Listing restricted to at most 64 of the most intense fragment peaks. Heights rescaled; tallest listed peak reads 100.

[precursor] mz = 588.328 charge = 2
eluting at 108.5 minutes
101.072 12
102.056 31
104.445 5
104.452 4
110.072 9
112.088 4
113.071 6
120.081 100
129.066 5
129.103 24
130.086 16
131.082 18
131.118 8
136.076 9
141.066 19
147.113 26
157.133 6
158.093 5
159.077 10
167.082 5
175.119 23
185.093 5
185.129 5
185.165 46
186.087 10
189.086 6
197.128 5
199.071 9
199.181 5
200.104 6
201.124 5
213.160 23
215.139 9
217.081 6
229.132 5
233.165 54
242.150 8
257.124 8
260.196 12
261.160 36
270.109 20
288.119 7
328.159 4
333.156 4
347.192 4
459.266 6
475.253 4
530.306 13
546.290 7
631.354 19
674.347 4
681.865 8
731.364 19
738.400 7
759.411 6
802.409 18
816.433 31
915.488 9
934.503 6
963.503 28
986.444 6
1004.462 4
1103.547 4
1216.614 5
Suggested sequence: VLFGQTAANVR (99%)
Modifications: none | Molecular formula: C52H86N16O15 | Bonds covered: 7 of 10 | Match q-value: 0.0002 | Source protein: Glutathione S-transferase (L490_2703, A0ABR4RJC6) | Location: 222-232 | Organism: Bordetella bronchiseptica | Measured neutral mass: 1174.641 Da | Order not shown by the fragments: V1-L2, A8-V10
Fragment matches: imm Q (101.072), imm R-NH3 (112.088), imm F (120.081), y1-NH3 (158.093), y1 (175.119), a2 (185.165), b2 (213.160), int. AAN (257.124), int. FGQ (333.156), y4 (459.266), y5 (530.306), y6 (631.354), y7 (759.411), y8 (816.433), y9 (963.503)

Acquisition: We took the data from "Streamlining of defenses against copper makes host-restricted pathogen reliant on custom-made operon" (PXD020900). Sample origin: Bordetella bronchiseptica. Recorded for this sample: material: cells; medium: Stainer-Scholte medium. Cleavage enzyme: trypsin. Instrument | Q Exactive.